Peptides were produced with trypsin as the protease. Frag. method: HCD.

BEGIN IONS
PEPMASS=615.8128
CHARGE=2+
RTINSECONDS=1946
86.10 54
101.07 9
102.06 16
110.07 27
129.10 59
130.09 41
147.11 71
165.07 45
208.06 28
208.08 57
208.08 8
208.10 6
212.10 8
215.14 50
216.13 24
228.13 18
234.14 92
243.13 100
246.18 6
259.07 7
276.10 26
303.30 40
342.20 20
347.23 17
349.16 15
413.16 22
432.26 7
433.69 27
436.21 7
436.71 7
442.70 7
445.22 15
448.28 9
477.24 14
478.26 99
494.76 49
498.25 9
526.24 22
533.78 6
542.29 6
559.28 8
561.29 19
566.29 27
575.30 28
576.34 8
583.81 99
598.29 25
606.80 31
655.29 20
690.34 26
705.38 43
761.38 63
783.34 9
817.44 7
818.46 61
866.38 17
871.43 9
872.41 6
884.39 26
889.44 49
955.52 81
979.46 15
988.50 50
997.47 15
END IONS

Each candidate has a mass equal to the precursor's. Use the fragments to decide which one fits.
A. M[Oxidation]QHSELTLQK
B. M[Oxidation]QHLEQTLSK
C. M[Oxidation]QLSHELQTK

Candidate B.

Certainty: 0.99
Matched peaks: 478.26 y8^2 | 583.81 prec-CH4SO^2 | 234.14 y2 | 955.52 y8 | 147.11 y1 | 818.46 y7 | 129.10 y1-H2O | 86.10 immonium L/I | 215.14 internal TL | 705.38 y6 | 130.09 y1-NH3 | 606.80 prec-H2O^2 | 433.69 b7-H2O^2 | 110.07 immonium H | 884.39 b7 | 276.10 b2 | 216.13 y2-H2O | 413.16 b3 | 526.24 b4 | 655.29 b5 | 347.23 y3 | 866.38 b7-H2O | 102.06 immonium E | 349.16 b3-CH4SO | 979.46 b8-H2O | 997.47 b8 | 101.07 immonium Q | 783.34 b6 | 498.25 a4 | 448.28 y4 | 212.10 b2-CH4SO | 576.34 y5 | 442.70 b7^2 | 259.07 b2-NH3 | 533.78 y9-NH3^2 | 542.29 y9^2
Apparently also in the isolation window: LEVQAEEERK (2+), giving 243.13 b2 | 342.20 b3 | 432.26 y3 | 690.34 y5 | 761.38 y6 | 889.44 y7 | 988.50 y8